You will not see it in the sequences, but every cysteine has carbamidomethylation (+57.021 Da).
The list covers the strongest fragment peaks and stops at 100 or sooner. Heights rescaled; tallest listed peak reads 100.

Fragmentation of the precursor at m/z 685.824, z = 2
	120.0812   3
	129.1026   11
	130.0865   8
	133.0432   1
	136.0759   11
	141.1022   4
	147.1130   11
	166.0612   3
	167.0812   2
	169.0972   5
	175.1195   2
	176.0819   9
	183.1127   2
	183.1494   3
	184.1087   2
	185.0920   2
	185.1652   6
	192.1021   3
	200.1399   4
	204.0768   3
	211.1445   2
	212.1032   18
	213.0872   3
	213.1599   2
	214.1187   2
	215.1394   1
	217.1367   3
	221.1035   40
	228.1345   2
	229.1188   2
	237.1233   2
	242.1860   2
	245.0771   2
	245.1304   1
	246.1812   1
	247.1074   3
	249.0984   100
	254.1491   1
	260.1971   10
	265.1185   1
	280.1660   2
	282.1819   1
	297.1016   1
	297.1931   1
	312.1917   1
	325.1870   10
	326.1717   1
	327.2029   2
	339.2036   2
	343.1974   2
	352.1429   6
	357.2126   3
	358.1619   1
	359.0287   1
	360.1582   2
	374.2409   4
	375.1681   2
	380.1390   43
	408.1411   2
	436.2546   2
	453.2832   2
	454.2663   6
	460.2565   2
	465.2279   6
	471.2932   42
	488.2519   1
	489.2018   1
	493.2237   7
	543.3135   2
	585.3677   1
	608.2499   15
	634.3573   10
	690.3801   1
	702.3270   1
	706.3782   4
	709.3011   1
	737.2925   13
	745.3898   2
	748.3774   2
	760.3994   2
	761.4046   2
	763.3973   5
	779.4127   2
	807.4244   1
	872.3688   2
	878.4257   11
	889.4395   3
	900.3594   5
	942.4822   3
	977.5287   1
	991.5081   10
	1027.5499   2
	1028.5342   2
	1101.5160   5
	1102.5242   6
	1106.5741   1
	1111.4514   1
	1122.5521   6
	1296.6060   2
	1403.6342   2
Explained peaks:
129.1026,y1-H2O
130.0865,y1-NH3
136.0759,Y immonium
147.1130,y1
184.1087,internal PN-CO
200.1399,internal NL-CO
212.1032,internal PN
217.1367,internal ML-CO
221.1035,a2
228.1345,internal NL
229.1188,internal LD
242.1860,y2-H2O
245.0771,internal DE
245.1304,internal ML
249.0984,b2
260.1971,y2
325.1870,internal PNL
352.1429,a3
357.2126,y3-NH3
358.1619,internal LDE
360.1582,internal MLD
374.2409,y3
375.1681,internal YPN
380.1390,b3
408.1411,internal DEY
453.2832,y4-H2O
454.2663,y4-NH3
465.2279,a4
471.2932,y4
488.2519,internal YPNL
489.2018,internal MLDE
493.2237,b4
608.2499,b5
634.3573,y5
709.3011,a6
737.2925,b6
745.3898,y6-H2O
763.3973,y6
878.4257,y7
900.3594,b7
991.5081,y8
1111.4514,b9
1122.5521,y9
Putative IDs: {"[Gln->pyro-Glu]-QHMLDEYPNLK": "near certain, 99%"}
PTMs: cyclisation to pyroglutamate on the N-terminus
Cleavages seen: 9 of 10
Observed mass: 1369.633 Da
Order not shown by the fragments: Q1-H2

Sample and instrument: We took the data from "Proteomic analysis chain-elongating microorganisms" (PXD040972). The sample: organism: Clostridium kluyveri-dominated enrichment culture; material: cell pellet; medium: mineral medium. Enzyme: trypsin. Instrument = Q Exactive; fragmentation = HCD.